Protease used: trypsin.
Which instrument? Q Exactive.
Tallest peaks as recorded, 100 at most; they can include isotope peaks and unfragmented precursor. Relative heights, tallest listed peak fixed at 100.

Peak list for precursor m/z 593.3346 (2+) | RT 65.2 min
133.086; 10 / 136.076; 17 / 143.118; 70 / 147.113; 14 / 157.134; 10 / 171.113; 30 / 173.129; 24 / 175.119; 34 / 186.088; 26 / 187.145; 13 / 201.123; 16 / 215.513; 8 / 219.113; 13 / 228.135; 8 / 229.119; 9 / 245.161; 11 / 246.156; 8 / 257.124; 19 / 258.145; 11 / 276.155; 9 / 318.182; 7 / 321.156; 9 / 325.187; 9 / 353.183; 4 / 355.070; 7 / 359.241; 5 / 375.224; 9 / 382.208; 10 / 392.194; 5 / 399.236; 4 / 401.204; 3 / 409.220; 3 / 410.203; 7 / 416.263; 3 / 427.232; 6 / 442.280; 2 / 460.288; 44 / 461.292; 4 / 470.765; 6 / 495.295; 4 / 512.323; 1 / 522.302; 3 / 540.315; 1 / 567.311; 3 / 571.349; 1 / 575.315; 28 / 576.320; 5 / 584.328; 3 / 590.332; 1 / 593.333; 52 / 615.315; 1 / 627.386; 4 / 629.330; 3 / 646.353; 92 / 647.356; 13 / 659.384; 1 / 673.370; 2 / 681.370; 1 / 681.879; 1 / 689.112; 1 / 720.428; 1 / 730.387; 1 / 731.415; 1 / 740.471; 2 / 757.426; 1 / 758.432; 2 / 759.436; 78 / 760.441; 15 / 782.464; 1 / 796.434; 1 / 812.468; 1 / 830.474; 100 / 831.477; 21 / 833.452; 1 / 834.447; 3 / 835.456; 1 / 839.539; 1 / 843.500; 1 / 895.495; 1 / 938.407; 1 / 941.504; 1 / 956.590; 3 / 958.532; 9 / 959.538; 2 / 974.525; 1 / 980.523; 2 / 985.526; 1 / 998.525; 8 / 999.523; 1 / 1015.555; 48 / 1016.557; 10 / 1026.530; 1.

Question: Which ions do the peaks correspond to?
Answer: 143.118 a2, 171.113 b2, 175.119 y1, 186.088 int. GQ, 228.135 b3, 246.156 y2, 257.124 int. GQA, 359.241 y3, 399.236 a5, 401.204 int. IADT, 409.220 b5-H2O, 410.203 b5-NH3, 427.232 b5, 442.280 y4-H2O, 460.288 y4, 461.292 y4 isotope, 470.765 y9-H2O 2+, 512.323 a6, 522.302 b6-H2O, 540.315 b6, 575.315 y5, 576.320 y5 isotope, 584.328 precursor-H2O 2+, 593.333 precursor 2+, 629.330 y6-NH3, 646.353 y6, 647.356 y6 isotope, 759.436 y7, 760.441 y7 isotope, 812.468 y8-H2O, 830.474 y8, 831.477 y8 isotope, 941.504 y9-NH3, 958.532 y9, 959.538 y9 isotope, 998.525 y10-NH3, 999.523 y10-NH3 isotope, 1015.555 y10, 1016.557 y10 isotope

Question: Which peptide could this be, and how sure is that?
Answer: GIGQAIADTLAR [0.99]

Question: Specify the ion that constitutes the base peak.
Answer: m/z 830.474 corresponds to y8, i.e. the last 8 residues (AIADTLAR), charge 1+.